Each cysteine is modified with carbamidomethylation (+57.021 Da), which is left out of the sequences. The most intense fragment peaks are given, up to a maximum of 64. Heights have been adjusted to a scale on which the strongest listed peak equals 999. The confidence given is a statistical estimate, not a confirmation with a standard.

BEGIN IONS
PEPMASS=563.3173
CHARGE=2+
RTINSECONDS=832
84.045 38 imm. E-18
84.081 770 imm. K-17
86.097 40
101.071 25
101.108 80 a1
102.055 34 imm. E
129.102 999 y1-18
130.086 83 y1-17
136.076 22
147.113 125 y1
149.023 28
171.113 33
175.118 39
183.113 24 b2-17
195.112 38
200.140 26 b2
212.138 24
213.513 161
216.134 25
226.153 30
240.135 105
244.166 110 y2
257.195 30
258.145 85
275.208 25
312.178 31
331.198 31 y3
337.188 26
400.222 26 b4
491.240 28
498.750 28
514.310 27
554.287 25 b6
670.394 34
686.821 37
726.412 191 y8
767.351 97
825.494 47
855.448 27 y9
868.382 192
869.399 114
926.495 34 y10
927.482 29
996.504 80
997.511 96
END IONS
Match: KAAEPGVAASPK
Posterior probability: 99%
Lower-ranked matches: none in contention
Mods: none; Chemical formula: C49H84N14O16; Intensity explained: 62%; Bonds covered: 7 of 11; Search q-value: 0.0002; Precursor neutral mass: 1124.620 Da

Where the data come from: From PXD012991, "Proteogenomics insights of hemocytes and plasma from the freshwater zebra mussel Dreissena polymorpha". Origin (species): Dreissena polymorpha. Proteolysis was carried out with trypsin. Acquisition instrument: Q Exactive.